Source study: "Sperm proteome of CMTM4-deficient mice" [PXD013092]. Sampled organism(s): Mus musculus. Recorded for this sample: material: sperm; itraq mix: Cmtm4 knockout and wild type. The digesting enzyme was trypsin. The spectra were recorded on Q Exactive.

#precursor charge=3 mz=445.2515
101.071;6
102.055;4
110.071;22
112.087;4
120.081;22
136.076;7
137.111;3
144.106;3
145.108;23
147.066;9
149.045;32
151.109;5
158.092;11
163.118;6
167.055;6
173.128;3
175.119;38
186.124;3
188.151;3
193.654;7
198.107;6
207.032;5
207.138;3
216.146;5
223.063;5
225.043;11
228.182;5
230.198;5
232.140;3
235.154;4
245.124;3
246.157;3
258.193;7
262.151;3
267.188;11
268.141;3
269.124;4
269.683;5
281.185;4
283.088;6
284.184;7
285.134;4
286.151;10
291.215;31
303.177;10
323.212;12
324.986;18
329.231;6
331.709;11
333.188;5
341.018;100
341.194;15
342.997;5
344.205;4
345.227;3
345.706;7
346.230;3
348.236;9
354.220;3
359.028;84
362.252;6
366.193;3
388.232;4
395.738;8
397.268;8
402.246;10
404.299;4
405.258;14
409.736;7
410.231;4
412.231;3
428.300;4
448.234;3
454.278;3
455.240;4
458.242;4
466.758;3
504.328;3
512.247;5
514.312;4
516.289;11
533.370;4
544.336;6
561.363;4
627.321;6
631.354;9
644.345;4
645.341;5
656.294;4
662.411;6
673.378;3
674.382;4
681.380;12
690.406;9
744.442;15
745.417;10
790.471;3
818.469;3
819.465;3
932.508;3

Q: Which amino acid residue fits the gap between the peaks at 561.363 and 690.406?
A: The difference is 129.043, which corresponds to glutamate (E), residue mass 129.043.

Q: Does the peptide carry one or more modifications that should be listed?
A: The answer is yes: an iTRAQ 4-plex tag on the N-terminus.

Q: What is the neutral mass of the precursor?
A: In daltons, 1332.733, from (m/z − 1.00728) × 3.

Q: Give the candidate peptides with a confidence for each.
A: (+144.10)-RLFEQNVQR
Confidence in the match: 0.99

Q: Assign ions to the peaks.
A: 175.119 y1 | 303.177 y2 | 402.246 y3 | 516.289 y4 | 644.345 y5 | 151.109 b1++ | 561.363 b3 | 281.185 b3++ | 690.406 b4 | 345.706 b4++ | 818.469 b5 | 409.736 b5++ | 932.508 b6 | 466.758 b6++ | 158.092 y1-NH3 | 286.151 y2-NH3 | 627.321 y5-NH3 | 397.268 b2-NH3 | 544.336 b3-NH3 | 673.378 b4-NH3 | 458.242 b6-NH3++ | 533.370 a3 | 662.411 a4 | 790.471 a5 | 101.071 imm Q | 102.055 imm E | 112.087 imm R-NH3 | 120.081 imm F | 145.108 intact tag

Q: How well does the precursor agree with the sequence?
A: theoretical_mz=445.2534; error=-4.3 ppm.